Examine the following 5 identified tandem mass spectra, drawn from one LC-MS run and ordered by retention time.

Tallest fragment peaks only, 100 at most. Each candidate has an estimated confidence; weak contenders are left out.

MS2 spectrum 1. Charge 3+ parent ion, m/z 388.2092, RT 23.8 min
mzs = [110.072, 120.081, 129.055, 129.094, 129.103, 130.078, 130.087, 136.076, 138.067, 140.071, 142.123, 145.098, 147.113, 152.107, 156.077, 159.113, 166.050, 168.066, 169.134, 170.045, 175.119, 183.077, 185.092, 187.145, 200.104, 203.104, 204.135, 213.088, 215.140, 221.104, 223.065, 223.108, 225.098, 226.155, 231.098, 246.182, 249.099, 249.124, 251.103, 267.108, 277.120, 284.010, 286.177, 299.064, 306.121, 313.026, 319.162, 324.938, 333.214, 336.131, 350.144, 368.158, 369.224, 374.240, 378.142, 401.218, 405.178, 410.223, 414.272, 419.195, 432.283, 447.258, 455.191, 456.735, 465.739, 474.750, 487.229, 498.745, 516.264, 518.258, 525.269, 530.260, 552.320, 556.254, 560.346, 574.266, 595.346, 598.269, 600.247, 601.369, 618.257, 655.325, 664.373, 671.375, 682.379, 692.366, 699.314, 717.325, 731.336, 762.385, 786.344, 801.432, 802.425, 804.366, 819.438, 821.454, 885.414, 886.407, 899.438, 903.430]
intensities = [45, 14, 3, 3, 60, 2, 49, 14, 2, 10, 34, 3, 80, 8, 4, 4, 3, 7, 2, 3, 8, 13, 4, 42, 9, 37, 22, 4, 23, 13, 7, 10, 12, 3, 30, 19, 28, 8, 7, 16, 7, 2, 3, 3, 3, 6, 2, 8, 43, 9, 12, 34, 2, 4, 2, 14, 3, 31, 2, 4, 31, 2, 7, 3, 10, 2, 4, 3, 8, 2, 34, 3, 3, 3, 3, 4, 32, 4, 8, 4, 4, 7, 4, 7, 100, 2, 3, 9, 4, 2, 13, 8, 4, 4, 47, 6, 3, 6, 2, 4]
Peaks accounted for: 147.11 (y1 +K), 246.18 (y2 +V), 333.21 (y3 +S), 432.28 (y4 +V), 595.35 (y5 +Y), 682.38 (y6 +S), 819.44 (y7 +H), 410.22 (y7++), 474.75 (y8++ +E), 525.27 (y9++ +T), 215.14 (b2 +IT), 731.34 (b6), 129.10 (y1-H2O), 130.09 (y1-NH3), 414.27 (y4-H2O), 664.37 (y6-H2O), 801.43 (y7-H2O), 401.22 (y7-H2O++), 465.74 (y8-H2O++), 516.26 (y9-H2O++), 187.15 (a2), 203.10 (int(TE-CO)), 213.09 (int(TE-H2O)), 223.11 (int(SY-CO)), 225.10 (int(HS)), 231.10 (int(TE)), 249.10 (int(EH-H2O)), 251.10 (int(SY)), 267.11 (int(EH)), 286.18 (int(VSV)), 368.16 (int(TEH)), 455.19 (int(TEHS)), 487.23 (int(HSYV)), 110.07 (immonium H), 136.08 (immonium Y)
Peptide candidates: {"ITEHSYVSVK": 0.99}
Share of listed intensity explained: 70%
Measured neutral mass: 1161.606 Da

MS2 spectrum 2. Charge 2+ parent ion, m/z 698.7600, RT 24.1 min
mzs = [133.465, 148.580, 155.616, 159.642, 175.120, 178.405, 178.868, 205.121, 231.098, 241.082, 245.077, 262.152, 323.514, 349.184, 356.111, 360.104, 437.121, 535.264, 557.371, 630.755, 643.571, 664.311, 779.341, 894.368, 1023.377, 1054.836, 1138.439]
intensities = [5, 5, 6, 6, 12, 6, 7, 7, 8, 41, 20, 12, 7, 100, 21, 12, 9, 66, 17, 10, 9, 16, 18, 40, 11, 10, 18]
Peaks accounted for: 175.12 (y1 +R), 262.15 (y2 +S), 349.18 (y3 +S), 535.26 (y4 +W), 664.31 (y5 +E), 779.34 (y6 +D), 894.37 (y7 +D), 1138.44 (y9 +DE), 241.08 (b2-H2O), 356.11 (b3-H2O), 231.10 (a2), 245.08 (int(ED)), 360.10 (int(DED))
Peptide candidates: {"EEDEDDEWSSR": 0.99}
Share of listed intensity explained: 77%
Measured neutral mass: 1395.505 Da

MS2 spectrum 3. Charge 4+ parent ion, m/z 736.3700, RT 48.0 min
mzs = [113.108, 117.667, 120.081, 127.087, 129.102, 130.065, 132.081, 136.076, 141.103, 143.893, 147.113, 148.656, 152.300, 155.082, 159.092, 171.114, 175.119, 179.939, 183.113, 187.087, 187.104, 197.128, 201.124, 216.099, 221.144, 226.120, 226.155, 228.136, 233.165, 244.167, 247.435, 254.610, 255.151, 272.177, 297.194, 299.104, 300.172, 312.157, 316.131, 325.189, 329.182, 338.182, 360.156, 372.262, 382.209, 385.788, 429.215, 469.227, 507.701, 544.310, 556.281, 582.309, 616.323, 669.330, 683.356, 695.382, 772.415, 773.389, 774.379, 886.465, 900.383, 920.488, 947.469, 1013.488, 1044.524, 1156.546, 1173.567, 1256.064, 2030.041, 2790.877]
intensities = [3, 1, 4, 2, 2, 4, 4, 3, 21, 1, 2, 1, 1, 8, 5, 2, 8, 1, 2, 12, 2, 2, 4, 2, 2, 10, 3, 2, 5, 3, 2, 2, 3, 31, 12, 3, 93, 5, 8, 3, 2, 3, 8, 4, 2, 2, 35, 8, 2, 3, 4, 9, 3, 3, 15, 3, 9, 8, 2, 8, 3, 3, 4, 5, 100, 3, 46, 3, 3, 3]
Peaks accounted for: 175.12 (y1 +R), 338.18 (y2 +Y), 469.23 (y3 +M), 582.31 (y4 +I), 683.36 (y5 +T), 947.47 (y7 +TY), 1044.52 (y8 +P), 1173.57 (y9 +E), 1156.55 (y9-NH3), 429.22 (int(IWE)), 136.08 (immonium Y), 159.09 (immonium W)
Peptide candidates: {"[Acetyl]-C[Carbamidomethyl]NGNVKSDKLRRIWEPTYTIMYR": 0.90}
Share of listed intensity explained: 41%
Measured neutral mass: 2941.451 Da

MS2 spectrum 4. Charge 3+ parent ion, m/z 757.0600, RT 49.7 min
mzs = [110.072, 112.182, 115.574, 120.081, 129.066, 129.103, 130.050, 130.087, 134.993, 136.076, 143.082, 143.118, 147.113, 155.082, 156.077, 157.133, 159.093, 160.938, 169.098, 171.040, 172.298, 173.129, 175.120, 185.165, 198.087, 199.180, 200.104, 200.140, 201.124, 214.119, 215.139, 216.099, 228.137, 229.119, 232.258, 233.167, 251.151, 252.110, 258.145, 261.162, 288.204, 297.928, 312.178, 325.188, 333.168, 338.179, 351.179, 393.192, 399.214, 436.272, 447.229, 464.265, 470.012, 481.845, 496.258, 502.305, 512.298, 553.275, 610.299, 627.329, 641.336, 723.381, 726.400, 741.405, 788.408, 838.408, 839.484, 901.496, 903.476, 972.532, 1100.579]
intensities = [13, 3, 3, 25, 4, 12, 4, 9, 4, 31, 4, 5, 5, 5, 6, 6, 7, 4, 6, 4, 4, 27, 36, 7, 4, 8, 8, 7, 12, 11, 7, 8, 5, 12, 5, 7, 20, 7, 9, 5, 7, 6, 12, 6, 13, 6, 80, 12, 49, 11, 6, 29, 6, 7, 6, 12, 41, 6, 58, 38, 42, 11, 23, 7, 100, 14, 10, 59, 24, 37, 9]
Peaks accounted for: 175.12 (y1 +R), 312.18 (y2 +H), 399.21 (y3 +S), 512.30 (y4 +L), 641.34 (y5 +E), 788.41 (y6 +F), 901.50 (y7 +L), 972.53 (y8 +A), 1100.58 (y9 +Q), 903.48 (y15++), 214.12 (b2 +VN), 351.18 (b3 +H), 464.27 (b4 +L), 627.33 (b5 +Y), 726.40 (b6 +V), 839.48 (b7 +I), 741.41 (b13++), 333.17 (b3-H2O), 610.30 (b5-NH3), 436.27 (a4), 173.13 (int(LS-CO)), 198.09 (int(SQ-H2O)), 200.10 (int(QA)), 201.12 (int(LS)), 216.10 (int(SQ)), 229.12 (int(ID)), 233.17 (int(LF-CO)), 251.15 (int(HL)), 252.11 (int(NH)), 261.16 (int(LF)), 110.07 (immonium H), 120.08 (immonium F), 136.08 (immonium Y)
Peptide candidates: {"VNHLYVIDSQQALFELSHR": 0.99}
Share of listed intensity explained: 78%
Measured neutral mass: 2268.158 Da

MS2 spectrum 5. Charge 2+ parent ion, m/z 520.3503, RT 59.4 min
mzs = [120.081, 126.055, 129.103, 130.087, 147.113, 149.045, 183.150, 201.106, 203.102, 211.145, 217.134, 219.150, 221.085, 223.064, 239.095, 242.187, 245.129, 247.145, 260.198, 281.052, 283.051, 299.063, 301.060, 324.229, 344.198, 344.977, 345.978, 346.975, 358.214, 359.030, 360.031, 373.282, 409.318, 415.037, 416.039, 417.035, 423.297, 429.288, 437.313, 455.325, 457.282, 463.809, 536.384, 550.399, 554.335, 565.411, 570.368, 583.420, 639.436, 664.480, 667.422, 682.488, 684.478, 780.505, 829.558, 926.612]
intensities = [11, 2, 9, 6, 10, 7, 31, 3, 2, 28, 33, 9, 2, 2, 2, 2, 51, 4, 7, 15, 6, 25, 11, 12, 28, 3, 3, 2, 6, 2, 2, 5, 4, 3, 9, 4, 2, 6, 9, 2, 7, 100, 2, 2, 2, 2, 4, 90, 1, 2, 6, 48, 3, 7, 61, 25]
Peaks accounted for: 147.11 (y1 +K), 260.20 (y2 +L), 373.28 (y3 +I), 583.42 (y5 +PL), 682.49 (y6 +V), 829.56 (y7 +F), 926.61 (y8 +P), 463.81 (y8++), 211.15 (b2 +IP), 358.21 (b3 +F), 457.28 (b4 +V), 554.34 (b5 +P), 667.42 (b6 +L), 780.51 (b7 +I), 129.10 (y1-H2O), 130.09 (y1-NH3), 242.19 (y2-H2O), 183.15 (a2), 429.29 (a4), 217.13 (int(PF-CO)), 219.15 (int(FV-CO)), 245.13 (int(PF)), 247.15 (int(FV)), 324.23 (int(PLI)), 344.20 (int(PFV)), 423.30 (int(VPLI)), 437.31 (int(PLIL)), 120.08 (immonium F)
Peptide candidates: {"IPFVPLILK": 0.99}
Share of listed intensity explained: 83%
Measured neutral mass: 1038.686 Da

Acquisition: The biological source of the sample is Homo sapiens. Peptides were fragmented with HCD.